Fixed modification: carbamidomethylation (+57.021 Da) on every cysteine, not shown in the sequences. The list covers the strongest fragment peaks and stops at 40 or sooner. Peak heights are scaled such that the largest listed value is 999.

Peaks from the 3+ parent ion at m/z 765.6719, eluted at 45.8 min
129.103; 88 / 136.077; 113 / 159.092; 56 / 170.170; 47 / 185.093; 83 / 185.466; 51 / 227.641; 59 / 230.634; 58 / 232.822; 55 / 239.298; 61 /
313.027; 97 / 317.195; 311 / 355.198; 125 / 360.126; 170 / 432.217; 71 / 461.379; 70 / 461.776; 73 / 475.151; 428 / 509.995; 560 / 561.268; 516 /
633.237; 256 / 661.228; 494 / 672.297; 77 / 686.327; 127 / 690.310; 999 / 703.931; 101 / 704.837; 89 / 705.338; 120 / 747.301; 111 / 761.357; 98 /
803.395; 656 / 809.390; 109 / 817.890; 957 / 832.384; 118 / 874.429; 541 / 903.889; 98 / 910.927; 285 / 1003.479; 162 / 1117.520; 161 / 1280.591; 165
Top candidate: DPM(ox)DWPEKYNEALEEDAAR (99%)
Modifications: oxidation on M3
Share of listed intensity explained: 79%
Cleavages seen: 13 of 18
Protein match: Melanoma-associated antigen E1 (MAGEE1, Q9HCI5)
Organism: Homo sapiens
Neutral mass: 2293.994 Da
Fragment matches: y3 (317.20), y4 (432.22), y5 (561.27), y6 (690.31), y7 (803.40), y8 (874.43), y9 (1003.48), y10 (1117.52), y11 (1280.59), y12++ (704.84), y14++ (817.89), y15++ (910.93), b3 (360.13), b4 (475.15), b5 (661.23), y6-H2O (672.30), y14-NH3++ (809.39), a2 (185.09), a5 (633.24), int PEK (355.20), imm(Y) (136.08), imm(W) (159.09), y12++ 13C (705.34)

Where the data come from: This sample is of Homo sapiens origin. Proteins were digested with trypsin. Dissociation method: HCD.